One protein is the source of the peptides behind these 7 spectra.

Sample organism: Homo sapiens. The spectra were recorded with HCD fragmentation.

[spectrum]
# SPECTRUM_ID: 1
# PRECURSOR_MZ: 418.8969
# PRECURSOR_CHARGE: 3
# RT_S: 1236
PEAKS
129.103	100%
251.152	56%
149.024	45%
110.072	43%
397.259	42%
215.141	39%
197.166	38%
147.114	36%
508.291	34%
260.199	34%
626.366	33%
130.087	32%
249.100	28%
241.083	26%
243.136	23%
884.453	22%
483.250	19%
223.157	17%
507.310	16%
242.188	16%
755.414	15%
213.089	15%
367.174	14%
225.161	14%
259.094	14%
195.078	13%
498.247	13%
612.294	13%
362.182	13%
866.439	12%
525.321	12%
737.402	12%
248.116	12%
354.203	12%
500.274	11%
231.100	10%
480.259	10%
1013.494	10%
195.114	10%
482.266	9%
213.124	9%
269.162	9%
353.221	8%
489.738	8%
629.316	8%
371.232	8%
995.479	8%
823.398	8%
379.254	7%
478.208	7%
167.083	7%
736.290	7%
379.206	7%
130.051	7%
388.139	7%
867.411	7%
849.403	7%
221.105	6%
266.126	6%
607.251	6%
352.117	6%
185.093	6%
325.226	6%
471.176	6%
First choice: KIEEETQHLK
Confidence in the match: secure, 99%
Peak assignments: 110.07 -> immonium H | 129.10 -> y1-H2O | 130.09 -> y1-NH3 | 147.11 -> y1 | 213.09 -> internal ET-H2O | 215.14 -> internal IE-CO | 223.16 -> internal HL-CO | 225.16 -> b2-NH3 | 231.10 -> internal ET | 241.08 -> internal EE-H2O | 242.19 -> b2 | 243.14 -> internal IE | 251.15 -> internal HL | 259.09 -> internal EE | 260.20 -> y2 | 266.13 -> internal QH | 353.22 -> b3-H2O | 354.20 -> b3-NH3 | 367.17 -> internal TQH | 371.23 -> b3 | 388.14 -> internal EEE | 397.26 -> y3 | 480.26 -> internal TQHL | 482.27 -> b4-H2O | 483.25 -> b4-NH3 | 489.74 -> b8-NH3++ | 498.25 -> b8++ | 500.27 -> b4 | 507.31 -> y4-H2O | 508.29 -> y4-NH3 | 525.32 -> y4 | 612.29 -> b5-NH3 | 626.37 -> y5 | 629.32 -> b5 | 737.40 -> y6-H2O | 755.41 -> y6 | 866.44 -> y7-H2O | 884.45 -> y7 | 995.48 -> b8 | 1013.49 -> y8

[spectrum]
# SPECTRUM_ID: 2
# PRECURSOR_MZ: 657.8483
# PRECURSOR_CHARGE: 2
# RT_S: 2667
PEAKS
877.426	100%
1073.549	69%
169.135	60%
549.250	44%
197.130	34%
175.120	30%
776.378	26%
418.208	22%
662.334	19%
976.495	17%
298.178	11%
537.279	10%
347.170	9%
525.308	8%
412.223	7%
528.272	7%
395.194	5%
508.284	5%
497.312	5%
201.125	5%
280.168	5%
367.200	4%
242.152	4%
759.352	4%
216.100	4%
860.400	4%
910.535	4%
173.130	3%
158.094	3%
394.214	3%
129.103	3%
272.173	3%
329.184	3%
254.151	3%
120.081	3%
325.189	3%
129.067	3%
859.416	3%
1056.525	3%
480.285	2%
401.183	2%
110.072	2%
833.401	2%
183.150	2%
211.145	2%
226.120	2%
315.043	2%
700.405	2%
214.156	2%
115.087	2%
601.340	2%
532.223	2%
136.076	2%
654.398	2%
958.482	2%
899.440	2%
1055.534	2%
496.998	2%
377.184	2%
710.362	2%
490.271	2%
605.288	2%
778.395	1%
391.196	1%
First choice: GAIPVTNLMAGDR
Confidence in the match: secure, 99%
Peak assignments: 129.07 -> b2 | 158.09 -> y1-NH3 | 169.14 -> internal PV-CO | 173.13 -> internal VT-CO | 175.12 -> y1 | 183.15 -> internal IP-CO | 197.13 -> internal PV | 201.13 -> internal VT | 211.15 -> internal IP | 214.16 -> a3 | 216.10 -> internal TN | 242.15 -> b3 | 280.17 -> internal PVT-H2O | 298.18 -> internal PVT | 329.18 -> internal TNL | 347.17 -> y3 | 401.18 -> y4-NH3 | 412.22 -> internal PVTN | 418.21 -> y4 | 525.31 -> internal PVTNL | 528.27 -> y10-H2O++ | 532.22 -> y5-NH3 | 537.28 -> y10++ | 549.25 -> y5 | 662.33 -> y6 | 759.35 -> y7-NH3 | 776.38 -> y7 | 859.42 -> y8-H2O | 860.40 -> y8-NH3 | 877.43 -> y8 | 958.48 -> y9-H2O | 976.50 -> y9 | 1055.53 -> y10-H2O | 1056.53 -> y10-NH3 | 1073.55 -> y10

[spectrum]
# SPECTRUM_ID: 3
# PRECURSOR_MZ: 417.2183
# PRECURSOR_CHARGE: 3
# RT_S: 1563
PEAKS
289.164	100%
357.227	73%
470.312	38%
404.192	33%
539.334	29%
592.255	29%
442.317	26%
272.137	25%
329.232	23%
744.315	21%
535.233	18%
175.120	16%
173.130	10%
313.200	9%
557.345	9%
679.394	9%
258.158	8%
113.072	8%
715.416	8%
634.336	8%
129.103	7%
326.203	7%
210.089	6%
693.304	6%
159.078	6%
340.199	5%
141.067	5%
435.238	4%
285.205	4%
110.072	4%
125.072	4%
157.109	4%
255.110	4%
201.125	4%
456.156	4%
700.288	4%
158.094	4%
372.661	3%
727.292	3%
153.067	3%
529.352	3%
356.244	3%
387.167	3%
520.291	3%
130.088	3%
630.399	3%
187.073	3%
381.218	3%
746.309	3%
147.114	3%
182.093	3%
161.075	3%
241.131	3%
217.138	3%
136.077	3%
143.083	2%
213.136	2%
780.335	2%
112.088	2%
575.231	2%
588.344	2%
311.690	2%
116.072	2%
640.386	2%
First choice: RTVLSTGMDNR
Confidence in the match: secure, 99%
Peak assignments: 112.09 -> immonium R-NH3 | 141.07 -> internal TG-H2O | 157.11 -> y1-H2O | 158.09 -> y1-NH3 | 159.08 -> internal TG | 173.13 -> internal TV-CO | 175.12 -> y1 | 201.13 -> internal TV | 241.13 -> b2-NH3 | 258.16 -> b2 | 272.14 -> y2-NH3 | 289.16 -> y2 | 329.23 -> a3 | 340.20 -> b3-NH3 | 357.23 -> b3 | 387.17 -> y3-NH3 | 404.19 -> y3 | 442.32 -> a4 | 470.31 -> b4 | 529.35 -> a5 | 535.23 -> y4 | 539.33 -> b5-H2O | 557.35 -> b5 | 575.23 -> y5-NH3 | 592.26 -> y5 | 640.39 -> b6-H2O | 693.30 -> y6 | 715.42 -> b7 | 780.34 -> y7

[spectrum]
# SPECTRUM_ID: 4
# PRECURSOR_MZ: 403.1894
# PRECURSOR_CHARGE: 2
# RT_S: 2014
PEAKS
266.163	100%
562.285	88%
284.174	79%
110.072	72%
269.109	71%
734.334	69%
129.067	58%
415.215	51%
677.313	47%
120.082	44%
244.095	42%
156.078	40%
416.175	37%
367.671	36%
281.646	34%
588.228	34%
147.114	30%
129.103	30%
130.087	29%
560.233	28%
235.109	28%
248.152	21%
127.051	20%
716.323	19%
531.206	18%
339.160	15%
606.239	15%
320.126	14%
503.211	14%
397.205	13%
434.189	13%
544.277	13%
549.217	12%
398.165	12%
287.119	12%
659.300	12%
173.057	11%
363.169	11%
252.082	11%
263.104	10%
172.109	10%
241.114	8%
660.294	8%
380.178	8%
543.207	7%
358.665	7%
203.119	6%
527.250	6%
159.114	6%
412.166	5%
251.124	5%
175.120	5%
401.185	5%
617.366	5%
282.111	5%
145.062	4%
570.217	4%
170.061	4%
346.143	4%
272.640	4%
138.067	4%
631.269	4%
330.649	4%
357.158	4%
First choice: AGDFMHK
Confidence in the match: secure, 99%
Peak assignments: 110.07 -> immonium H | 120.08 -> immonium F | 129.07 -> b2 | 129.10 -> y1-H2O | 130.09 -> y1-NH3 | 145.06 -> internal GD-CO | 147.11 -> y1 | 173.06 -> internal GD | 235.11 -> internal DF-CO | 241.11 -> internal MH-CO | 244.10 -> b3 | 263.10 -> internal DF | 266.16 -> y2-H2O | 269.11 -> internal MH | 281.65 -> y4++ | 284.17 -> y2 | 320.13 -> internal GDF | 330.65 -> y5-NH3++ | 339.16 -> y5++ | 358.67 -> y6-H2O++ | 367.67 -> y6++ | 397.21 -> y3-H2O | 415.22 -> y3 | 416.18 -> internal FMH | 531.21 -> internal DFMH | 544.28 -> y4-H2O | 562.29 -> y4 | 659.30 -> y5-H2O | 677.31 -> y5 | 716.32 -> y6-H2O | 734.33 -> y6

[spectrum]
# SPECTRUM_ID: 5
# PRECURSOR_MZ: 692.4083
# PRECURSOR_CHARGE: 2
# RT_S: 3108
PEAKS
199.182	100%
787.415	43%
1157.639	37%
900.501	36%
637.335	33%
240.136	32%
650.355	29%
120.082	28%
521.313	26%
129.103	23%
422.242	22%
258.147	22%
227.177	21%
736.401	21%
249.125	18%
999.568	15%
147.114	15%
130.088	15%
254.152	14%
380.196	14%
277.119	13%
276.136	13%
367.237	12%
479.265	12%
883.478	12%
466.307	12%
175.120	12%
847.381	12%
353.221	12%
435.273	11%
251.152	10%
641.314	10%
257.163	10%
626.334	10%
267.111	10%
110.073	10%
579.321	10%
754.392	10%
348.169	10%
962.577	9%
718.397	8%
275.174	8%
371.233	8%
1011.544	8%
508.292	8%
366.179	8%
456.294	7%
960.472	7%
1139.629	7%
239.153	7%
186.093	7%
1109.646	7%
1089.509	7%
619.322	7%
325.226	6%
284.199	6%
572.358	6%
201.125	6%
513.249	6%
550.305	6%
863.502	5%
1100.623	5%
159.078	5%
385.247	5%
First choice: LIGTVLHEVFQK
Confidence in the match: secure, 99%
Peak assignments: 110.07 -> immonium H | 120.08 -> immonium F | 129.10 -> y1-H2O | 130.09 -> y1-NH3 | 147.11 -> y1 | 159.08 -> internal GT | 199.18 -> a2 | 201.13 -> internal TV | 227.18 -> b2 | 251.15 -> internal LH | 257.16 -> y2-H2O | 258.15 -> y2-NH3 | 267.11 -> internal HE | 275.17 -> y2 | 276.14 -> internal FQ | 284.20 -> b3 | 348.17 -> internal HEV-H2O | 366.18 -> internal HEV | 367.24 -> b4-H2O | 371.23 -> internal IGTV | 380.20 -> internal LHE | 385.25 -> b4 | 422.24 -> y3 | 466.31 -> b5-H2O | 479.27 -> internal VLHE | 513.25 -> internal HEVF | 521.31 -> y4 | 579.32 -> y10++ | 650.36 -> y5 | 787.42 -> y6 | 863.50 -> b8 | 883.48 -> y7-NH3 | 900.50 -> y7 | 962.58 -> b9 | 999.57 -> y8 | 1100.62 -> y9 | 1109.65 -> b10 | 1139.63 -> y10-H2O | 1157.64 -> y10

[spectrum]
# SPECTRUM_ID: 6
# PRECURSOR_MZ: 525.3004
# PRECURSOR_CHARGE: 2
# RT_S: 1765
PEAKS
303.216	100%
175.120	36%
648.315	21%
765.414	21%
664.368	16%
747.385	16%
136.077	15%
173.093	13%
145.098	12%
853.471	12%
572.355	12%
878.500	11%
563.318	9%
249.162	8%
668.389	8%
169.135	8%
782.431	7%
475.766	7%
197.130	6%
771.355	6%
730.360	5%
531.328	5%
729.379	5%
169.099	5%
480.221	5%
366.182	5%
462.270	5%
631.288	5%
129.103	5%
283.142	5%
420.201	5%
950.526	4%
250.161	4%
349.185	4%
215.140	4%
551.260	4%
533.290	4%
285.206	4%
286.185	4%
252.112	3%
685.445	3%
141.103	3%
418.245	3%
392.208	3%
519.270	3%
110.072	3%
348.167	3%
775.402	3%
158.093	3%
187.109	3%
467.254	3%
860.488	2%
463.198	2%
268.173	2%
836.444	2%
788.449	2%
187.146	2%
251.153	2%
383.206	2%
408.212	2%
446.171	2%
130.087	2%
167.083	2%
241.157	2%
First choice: VPANHLDKR
Confidence in the match: secure, 99%
Peak assignments: 110.07 -> immonium H | 141.10 -> internal PA-CO | 158.09 -> y1-NH3 | 169.10 -> internal PA | 169.14 -> a2 | 175.12 -> y1 | 197.13 -> b2 | 251.15 -> internal HL | 252.11 -> internal NH | 283.14 -> internal PAN | 285.21 -> y2-H2O | 303.22 -> y2 | 366.18 -> internal HLD | 383.21 -> y6-NH3++ | 418.25 -> y3 | 420.20 -> internal PANH | 467.25 -> y8-NH3++ | 475.77 -> y8++ | 480.22 -> internal NHLD | 519.27 -> b5 | 531.33 -> y4 | 533.29 -> internal PANHL | 648.32 -> internal PANHLD | 668.39 -> y5 | 729.38 -> b7-H2O | 730.36 -> b7-NH3 | 747.39 -> b7 | 782.43 -> y6 | 836.44 -> y7-NH3 | 853.47 -> y7 | 950.53 -> y8

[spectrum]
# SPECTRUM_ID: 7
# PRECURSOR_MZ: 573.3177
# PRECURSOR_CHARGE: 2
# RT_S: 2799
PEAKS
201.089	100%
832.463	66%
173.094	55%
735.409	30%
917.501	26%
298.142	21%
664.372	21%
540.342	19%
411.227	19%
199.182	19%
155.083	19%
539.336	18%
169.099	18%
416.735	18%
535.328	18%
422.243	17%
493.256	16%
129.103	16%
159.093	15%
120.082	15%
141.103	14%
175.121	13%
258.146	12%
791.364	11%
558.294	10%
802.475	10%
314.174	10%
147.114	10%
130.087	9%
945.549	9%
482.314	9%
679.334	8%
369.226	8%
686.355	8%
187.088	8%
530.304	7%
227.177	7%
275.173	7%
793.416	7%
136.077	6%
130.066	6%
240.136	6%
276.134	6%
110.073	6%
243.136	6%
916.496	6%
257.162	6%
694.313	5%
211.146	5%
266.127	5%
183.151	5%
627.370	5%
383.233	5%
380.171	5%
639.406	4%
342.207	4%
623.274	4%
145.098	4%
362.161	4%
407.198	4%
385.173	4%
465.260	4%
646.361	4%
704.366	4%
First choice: AELPAELFQK
Confidence in the match: secure, 99%
Peak assignments: 120.08 -> immonium F | 129.10 -> y1-H2O | 130.09 -> y1-NH3 | 141.10 -> internal PA-CO | 147.11 -> y1 | 169.10 -> internal PA | 173.09 -> a2 | 183.15 -> internal LP-CO | 201.09 -> b2 | 211.15 -> internal LP | 243.14 -> internal EL | 257.16 -> y2-H2O | 258.15 -> y2-NH3 | 275.17 -> y2 | 298.14 -> internal PAE | 314.17 -> b3 | 383.23 -> a4 | 411.23 -> b4 | 416.74 -> y7++ | 422.24 -> y3 | 535.33 -> y4 | 558.29 -> internal PAELF | 646.36 -> y5-H2O | 664.37 -> y5 | 686.36 -> internal PAELFQ | 735.41 -> y6 | 832.46 -> y7 | 945.55 -> y8
Probably mixed in: HQNIWLMPASEMEK (3+, m/z 571.95): 266.13 -> b2 | 380.17 -> b3 | 407.20 -> y3 | 493.26 -> b4 | 623.27 -> y5 | 679.33 -> b5 | 694.31 -> y6 | 791.36 -> y7

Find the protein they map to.
DNA replication ATP-dependent helicase/nuclease DNA2 (DNA2, P51530).

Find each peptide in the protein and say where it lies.
AELPAELFQK (19-28), RTVLSTGMDNR (36-46), LIGTVLHEVFQK (157-168), AGDFMHK (221-227), VPANHLDKR (344-352), KIEEETQHLK (425-434), GAIPVTNLMAGDR (505-517).

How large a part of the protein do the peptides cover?
The protein has 1060 residues and they cover 72 of them (7%).